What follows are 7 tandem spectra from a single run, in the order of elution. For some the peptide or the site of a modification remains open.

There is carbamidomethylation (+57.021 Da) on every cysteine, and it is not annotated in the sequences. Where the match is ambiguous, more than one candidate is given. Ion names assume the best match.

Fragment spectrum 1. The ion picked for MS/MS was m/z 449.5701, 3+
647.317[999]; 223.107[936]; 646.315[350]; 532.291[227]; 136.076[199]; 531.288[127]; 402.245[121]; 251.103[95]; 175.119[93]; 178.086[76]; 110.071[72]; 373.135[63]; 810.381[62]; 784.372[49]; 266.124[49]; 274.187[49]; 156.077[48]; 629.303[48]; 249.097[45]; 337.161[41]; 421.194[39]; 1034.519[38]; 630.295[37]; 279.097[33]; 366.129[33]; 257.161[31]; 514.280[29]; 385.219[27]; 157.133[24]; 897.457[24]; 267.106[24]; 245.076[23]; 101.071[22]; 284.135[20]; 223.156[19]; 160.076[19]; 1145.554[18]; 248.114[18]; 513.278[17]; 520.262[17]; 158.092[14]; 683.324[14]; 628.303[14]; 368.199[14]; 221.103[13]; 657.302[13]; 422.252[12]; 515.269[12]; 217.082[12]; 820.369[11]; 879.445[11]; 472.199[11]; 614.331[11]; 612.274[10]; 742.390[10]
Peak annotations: no assignments
Candidate: no confident match

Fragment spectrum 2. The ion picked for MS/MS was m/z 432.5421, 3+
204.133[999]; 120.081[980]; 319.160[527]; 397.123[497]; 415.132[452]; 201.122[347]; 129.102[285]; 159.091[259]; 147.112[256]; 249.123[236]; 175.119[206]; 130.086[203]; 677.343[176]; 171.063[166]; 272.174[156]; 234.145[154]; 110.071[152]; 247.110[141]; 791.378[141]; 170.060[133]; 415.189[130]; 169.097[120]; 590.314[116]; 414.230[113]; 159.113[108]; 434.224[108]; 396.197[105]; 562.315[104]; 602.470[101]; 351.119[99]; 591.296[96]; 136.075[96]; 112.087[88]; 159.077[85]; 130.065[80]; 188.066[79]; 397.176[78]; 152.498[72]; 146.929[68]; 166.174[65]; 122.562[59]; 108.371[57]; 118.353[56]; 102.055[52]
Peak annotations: no assignments
Candidate: no reliable match

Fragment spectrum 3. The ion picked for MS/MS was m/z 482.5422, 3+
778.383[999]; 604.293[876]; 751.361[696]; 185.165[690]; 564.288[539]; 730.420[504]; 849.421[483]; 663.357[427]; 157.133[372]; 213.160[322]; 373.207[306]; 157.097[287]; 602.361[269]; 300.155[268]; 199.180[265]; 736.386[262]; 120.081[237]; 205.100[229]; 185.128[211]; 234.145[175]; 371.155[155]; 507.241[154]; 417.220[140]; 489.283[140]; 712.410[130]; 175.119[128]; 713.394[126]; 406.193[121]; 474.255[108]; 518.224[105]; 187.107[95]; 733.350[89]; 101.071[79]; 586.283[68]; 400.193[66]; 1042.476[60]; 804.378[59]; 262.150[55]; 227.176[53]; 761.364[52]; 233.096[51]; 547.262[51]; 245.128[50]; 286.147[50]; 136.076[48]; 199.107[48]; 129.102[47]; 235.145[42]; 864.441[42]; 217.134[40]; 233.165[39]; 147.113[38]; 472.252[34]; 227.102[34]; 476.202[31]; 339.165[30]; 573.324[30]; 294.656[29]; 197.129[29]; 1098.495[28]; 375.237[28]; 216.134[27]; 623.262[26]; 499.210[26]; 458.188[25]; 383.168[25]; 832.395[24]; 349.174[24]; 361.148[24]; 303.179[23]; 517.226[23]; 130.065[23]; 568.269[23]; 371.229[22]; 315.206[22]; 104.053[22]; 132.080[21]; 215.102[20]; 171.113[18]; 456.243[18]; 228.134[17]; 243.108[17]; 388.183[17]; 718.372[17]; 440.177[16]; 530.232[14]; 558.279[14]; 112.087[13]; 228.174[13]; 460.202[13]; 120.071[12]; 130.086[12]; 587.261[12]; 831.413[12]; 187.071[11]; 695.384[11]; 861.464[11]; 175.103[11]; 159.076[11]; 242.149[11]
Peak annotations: no assignments
Candidate: unknown

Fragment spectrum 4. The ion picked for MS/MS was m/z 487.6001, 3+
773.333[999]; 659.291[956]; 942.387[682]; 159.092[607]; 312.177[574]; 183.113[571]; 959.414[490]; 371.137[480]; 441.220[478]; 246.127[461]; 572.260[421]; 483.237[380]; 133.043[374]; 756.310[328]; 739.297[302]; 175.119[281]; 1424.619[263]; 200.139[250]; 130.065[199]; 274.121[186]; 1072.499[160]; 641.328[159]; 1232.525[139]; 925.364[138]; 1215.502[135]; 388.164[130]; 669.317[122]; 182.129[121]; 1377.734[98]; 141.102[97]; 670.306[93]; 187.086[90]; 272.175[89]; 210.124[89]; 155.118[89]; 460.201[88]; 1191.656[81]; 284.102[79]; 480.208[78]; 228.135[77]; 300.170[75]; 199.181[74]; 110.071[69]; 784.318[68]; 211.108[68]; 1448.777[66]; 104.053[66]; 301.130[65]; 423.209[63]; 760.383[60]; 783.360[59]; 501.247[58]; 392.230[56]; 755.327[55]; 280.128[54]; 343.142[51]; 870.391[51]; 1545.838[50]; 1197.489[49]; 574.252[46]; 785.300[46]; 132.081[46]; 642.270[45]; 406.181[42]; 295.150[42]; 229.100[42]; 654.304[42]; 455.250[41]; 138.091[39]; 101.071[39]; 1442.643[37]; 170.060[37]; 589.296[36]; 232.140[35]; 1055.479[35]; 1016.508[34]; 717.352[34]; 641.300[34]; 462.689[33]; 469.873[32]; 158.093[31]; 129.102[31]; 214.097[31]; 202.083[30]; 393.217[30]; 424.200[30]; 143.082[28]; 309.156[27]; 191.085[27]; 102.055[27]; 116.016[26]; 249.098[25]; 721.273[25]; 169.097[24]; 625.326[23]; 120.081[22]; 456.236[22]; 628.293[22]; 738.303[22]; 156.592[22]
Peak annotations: no assignments
Candidate: no confident match
Seems to contain ions of: QVCLWNSMEHR/3 at m/z 487.22, with y1 175.12, b2 228.14, y2 312.18, b3 388.16, y3 441.22, b4 501.25, y4 572.26, y5 659.29, y6 773.33, y7 959.41, y8 1072.50, y9 1232.53

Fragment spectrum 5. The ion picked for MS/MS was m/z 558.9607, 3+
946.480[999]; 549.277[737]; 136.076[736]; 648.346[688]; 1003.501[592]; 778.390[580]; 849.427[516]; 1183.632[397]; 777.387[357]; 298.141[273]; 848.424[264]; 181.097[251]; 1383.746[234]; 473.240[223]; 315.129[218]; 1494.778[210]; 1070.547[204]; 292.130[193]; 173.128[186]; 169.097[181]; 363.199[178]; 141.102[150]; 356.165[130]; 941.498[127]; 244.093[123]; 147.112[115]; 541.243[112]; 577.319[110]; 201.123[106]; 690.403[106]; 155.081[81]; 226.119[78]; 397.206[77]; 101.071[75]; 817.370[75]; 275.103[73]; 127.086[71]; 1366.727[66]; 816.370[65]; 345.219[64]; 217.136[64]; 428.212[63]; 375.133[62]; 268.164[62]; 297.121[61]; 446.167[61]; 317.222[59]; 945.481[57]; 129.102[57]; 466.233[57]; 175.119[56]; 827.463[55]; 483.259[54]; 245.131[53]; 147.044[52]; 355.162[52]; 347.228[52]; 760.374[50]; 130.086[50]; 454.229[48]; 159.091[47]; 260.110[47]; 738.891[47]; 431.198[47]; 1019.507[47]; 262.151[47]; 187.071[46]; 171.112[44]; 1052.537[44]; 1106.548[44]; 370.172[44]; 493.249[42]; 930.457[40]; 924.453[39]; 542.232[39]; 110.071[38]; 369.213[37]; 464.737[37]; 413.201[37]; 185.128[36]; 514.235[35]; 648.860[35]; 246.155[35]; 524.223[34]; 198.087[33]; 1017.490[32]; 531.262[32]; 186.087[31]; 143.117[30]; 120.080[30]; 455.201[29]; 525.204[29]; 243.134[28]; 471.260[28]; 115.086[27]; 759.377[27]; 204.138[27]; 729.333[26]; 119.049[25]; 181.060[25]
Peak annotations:
m/z 101.07: imm(Q)
m/z 110.07: imm(H)
m/z 129.10: y1-H2O
m/z 130.09: y1-NH3
m/z 136.08: imm(Y)
m/z 147.11: y1
m/z 275.10: b2-NH3
m/z 292.13: b2
m/z 347.23: y3
m/z 471.26: y8(2+)
m/z 577.32: y5
m/z 648.86: y11(2+)
m/z 690.40: y6
m/z 827.46: y7
m/z 848.42: b7
m/z 941.50: y8
m/z 1052.54: y9-H2O
m/z 1070.55: y9
m/z 1183.63: y10
m/z 1366.73: y12-NH3
m/z 1383.75: y12
m/z 1494.78: y13-NH3
Candidate: YQSILENHLTESIK
Conf.: 99%
PTMs: none | Error: -1.3 ppm

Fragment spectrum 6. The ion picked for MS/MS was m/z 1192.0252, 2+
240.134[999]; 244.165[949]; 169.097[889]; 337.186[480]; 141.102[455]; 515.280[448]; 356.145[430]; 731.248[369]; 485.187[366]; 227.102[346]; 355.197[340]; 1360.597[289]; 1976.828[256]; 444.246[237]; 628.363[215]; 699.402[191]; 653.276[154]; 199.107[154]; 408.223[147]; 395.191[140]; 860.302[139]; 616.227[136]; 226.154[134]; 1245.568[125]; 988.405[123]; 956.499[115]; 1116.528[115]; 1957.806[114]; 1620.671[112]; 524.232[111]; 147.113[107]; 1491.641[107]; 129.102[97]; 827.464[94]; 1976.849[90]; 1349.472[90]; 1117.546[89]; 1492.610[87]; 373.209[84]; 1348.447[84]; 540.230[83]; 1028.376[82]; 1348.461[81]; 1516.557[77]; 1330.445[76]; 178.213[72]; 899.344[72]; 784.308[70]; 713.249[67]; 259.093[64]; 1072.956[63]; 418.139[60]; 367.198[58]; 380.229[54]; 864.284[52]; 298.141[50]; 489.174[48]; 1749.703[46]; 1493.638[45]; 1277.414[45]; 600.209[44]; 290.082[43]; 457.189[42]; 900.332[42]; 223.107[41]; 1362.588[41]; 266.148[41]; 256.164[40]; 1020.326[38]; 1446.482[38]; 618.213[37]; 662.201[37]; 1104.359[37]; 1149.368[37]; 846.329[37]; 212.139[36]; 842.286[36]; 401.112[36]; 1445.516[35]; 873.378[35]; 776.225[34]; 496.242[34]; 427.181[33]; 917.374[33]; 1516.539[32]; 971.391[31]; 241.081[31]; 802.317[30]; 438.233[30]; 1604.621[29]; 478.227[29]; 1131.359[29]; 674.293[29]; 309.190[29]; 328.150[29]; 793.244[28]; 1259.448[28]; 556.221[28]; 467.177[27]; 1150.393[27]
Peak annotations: no assignments
Candidate: unassigned

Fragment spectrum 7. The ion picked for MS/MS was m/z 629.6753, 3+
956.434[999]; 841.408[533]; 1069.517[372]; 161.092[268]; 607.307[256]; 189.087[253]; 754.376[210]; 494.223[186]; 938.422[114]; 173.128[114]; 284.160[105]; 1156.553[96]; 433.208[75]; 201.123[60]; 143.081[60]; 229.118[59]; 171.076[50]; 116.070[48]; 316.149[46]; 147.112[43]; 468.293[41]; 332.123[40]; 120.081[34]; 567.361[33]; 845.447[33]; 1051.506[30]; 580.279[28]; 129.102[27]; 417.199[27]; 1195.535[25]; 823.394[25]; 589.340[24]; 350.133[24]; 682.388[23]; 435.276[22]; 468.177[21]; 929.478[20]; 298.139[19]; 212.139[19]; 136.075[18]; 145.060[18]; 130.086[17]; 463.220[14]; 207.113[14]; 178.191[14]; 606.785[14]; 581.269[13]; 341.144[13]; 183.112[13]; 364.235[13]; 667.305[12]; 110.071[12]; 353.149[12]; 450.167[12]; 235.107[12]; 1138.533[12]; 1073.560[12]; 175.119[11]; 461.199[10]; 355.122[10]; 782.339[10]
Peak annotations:
m/z 110.07: imm(H)
m/z 136.08: imm(Y)
m/z 175.12: y1
m/z 364.24: b3
m/z 435.28: b4
m/z 468.29: y4
m/z 567.36: y5
m/z 589.34: b6
m/z 682.39: y6
m/z 845.45: y7
m/z 929.48: b9
m/z 1073.56: y9
Candidate: HLLAPGPQDIYDVPPVR
Conf.: 90%
PTMs: none | Error: -0.5 ppm

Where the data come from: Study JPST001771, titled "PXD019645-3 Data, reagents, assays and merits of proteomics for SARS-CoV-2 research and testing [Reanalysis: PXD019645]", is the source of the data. Conditions of this sample: material: cells. Enzyme: trypsin. Recorded on Orbitrap Fusion Lumos.